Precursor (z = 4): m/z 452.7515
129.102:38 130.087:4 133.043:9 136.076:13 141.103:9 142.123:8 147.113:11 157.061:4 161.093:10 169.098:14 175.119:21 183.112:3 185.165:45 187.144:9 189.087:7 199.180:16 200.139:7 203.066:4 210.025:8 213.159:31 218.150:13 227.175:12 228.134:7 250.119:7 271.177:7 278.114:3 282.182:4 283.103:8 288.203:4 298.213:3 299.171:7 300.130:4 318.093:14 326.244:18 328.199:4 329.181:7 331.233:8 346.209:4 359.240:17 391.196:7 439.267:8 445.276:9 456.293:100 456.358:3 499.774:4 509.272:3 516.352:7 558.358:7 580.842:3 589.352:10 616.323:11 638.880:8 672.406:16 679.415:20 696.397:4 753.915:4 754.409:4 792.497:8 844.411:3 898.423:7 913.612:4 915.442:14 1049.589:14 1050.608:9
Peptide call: LTSDDVKEQIYK[Carbamidomethyl]LAK
Certainty: good, 90%
Close rivals: n/a
Elemental formula: C80H134N20O27
Precursor error: +2.3 ppm
Share of listed intensity explained: 26%
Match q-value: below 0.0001
Protein: Small ribosomal subunit protein uS15 (RPS13, P62277)
Taxon: Homo sapiens
Measured neutral mass: 1806.977 Da
Labelled peaks:
ion	m/z
y1	147.11
y2	218.15
y3	331.23
y4	516.35
y5	679.42
y6	792.50
y8	1049.59
y9(2+)	589.35
y10(2+)	638.88
y11(2+)	696.40
y12(2+)	753.92
y1-H2O	129.10
y1-NH3	130.09
y2-H2O	200.14
y9-NH3(2+)	580.84
a2	187.14
Y immonium	136.08

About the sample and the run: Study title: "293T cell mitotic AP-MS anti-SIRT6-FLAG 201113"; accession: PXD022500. The sample was obtained from Homo sapiens. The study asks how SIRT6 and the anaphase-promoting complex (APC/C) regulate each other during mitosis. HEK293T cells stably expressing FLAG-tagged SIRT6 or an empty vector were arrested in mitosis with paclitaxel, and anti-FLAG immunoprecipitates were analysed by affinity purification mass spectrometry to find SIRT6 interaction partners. Recorded for this sample: strain: HEK293T; material: cells; treatment: paclitaxel (mitotic arrest); time: mitosis; medium: DMEM with 10% fetal bovine serum; extract: anti-FLAG immunoprecipitation, in-gel digest. Digestion enzyme: trypsin. Tandem mass spectra were obtained on Q Exactive HF by means of HCD fragmentation.